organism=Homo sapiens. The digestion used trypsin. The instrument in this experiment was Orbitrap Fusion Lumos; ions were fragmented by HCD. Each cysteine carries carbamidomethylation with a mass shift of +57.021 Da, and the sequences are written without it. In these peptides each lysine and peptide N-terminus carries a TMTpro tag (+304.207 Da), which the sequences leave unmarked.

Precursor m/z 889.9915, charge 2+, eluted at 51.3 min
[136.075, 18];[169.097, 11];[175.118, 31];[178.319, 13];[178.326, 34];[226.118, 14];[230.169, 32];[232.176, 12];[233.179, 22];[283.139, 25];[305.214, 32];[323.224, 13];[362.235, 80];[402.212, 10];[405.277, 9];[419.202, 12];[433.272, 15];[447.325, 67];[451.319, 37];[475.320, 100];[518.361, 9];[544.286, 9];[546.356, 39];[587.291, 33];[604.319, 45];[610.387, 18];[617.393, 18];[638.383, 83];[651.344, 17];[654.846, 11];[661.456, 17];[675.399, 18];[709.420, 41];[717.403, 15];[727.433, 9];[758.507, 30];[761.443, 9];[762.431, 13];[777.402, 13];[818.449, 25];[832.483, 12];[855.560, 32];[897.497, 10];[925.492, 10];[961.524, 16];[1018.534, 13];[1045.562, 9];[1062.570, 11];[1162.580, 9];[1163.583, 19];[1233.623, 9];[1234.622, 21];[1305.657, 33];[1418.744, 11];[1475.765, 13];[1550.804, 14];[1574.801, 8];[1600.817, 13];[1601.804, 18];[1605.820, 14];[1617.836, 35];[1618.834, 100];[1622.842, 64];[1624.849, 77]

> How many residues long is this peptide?
Residue count: 15.

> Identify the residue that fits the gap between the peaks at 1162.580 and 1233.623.
The observed gap, 71.043, agrees with the residue mass of alanine (A), 71.037.

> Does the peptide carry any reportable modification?
No modification to report.

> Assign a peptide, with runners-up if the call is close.
GLAAGSAETLPANFR
Reliability: confident

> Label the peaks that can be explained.
y1 at 175.118, y5 at 604.319, y6 at 717.403, y7 at 818.449, y9 at 1018.534, y11 at 1162.580, y12 at 1233.623, b1 at 362.235, b2 at 475.320, b3 at 546.356, b4 at 617.393, b6 at 761.443, b7 at 832.483, b8 at 961.524, b9 at 1062.570, y3-NH3 at 419.202, y5-NH3 at 587.291, a2 at 447.325, a3 at 518.361, int PAN at 283.139, whole tag at 305.214

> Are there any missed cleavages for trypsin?
No missed sites.

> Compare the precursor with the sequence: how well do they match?
From the calculated m/z, 889.9896, an error of +2.1 ppm follows.

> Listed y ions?
y1, y5, y6, y7, y9, y11 and y12.